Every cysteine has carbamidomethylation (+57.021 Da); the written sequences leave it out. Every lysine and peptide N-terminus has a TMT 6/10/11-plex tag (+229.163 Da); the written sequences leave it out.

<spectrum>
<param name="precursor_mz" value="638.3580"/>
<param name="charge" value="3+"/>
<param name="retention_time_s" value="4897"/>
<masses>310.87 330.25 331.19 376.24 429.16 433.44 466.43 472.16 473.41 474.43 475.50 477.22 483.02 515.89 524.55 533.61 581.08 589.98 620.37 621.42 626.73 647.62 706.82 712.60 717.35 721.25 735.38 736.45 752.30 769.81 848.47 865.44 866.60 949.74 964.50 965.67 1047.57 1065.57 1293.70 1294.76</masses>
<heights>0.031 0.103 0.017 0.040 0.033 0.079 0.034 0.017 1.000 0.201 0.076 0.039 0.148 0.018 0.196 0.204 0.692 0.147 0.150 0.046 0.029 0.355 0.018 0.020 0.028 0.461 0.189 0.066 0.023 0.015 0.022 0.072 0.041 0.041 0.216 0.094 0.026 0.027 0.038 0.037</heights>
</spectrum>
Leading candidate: M(+15.99)GFGNLVTLDFPK
Estimated confidence: very high
Modified residues: oxidation on M1
Theoretical neutral mass: 1912.0534 Da
Mass error: -0.6 ppm
Bonds covered: 8 of 12
Observed mass: 1912.052 Da
Order not shown by the fragments: M1-N5
Fragment annotation:
| m/z | ion |
|---|---|
| 376.24 | y1 |
| 473.41 | y2 |
| 620.37 | y3 |
| 310.87 | y3++ |
| 735.38 | y4 |
| 848.47 | y5 |
| 949.74 | y6 |
| 752.30 | b5 |
| 865.44 | b6 |
| 433.44 | b6++ |
| 964.50 | b7 |
| 483.02 | b7++ |
| 1065.57 | b8 |
| 533.61 | b8++ |
| 589.98 | b9++ |
| 1293.70 | b10 |
| 647.62 | b10++ |
| 721.25 | b11++ |
| 717.35 | y4-H2O |
| 466.43 | y6-H2O++ |
| 1047.57 | b8-H2O |
| 524.55 | b8-H2O++ or y7++ |
| 581.08 | b9-H2O++ or y8++ |
| 474.43 | y2 13C |
| 621.42 | y3 13C |
| 736.45 | y4 13C |
| 866.60 | b6 13C |
| 965.67 | b7 13C |
| 1294.76 | b10 13C |

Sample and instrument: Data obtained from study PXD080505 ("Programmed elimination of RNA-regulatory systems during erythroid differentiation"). The study covers Homo sapiens and Mus musculus. Sample conditions: material: sorted blood reticulocytes; method: TMT multiplexed, SPS-MS3 with FAIMS; fraction: BPRP fraction 08. Enzyme used for proteolysis: trypsin. Fragmentation mode: CID. MS2 resolution: low (0.5 m/z tolerance).